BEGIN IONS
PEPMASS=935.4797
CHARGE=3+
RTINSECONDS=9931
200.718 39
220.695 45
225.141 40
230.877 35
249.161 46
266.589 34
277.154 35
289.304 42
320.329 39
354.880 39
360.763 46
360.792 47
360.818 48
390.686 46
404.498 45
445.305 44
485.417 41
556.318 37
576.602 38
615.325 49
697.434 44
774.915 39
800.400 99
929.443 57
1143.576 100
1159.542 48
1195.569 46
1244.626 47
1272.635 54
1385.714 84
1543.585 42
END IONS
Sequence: NASFLRPDNSGILYLTIENATGNPAR [probable]
Theoretical neutral mass: 2803.4253 Da
Explained intensity: 33%
Cleavages seen: 7 of 25
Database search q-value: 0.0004
Source protein: N-acetylmuramoyl-L-alanine amidase (amiB, Q8KGB4)
Location: 201-226
Protein's organism: Chlorobaculum tepidum
Observed mass: 2803.417 Da
Order taken from the database: N1-G11, Y14-L15, T16-I17, N19-A20, T21-R26
What each peak is:
mz,ion
615.325,y6
800.400,y8
929.443,y9
1143.576,y11
1159.542,b11
1272.635,b12
1385.714,b13

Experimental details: Species: Chlorobaculum tepidum TLS. Protease for the digest: trypsin. Ion dissociation was performed by HCD.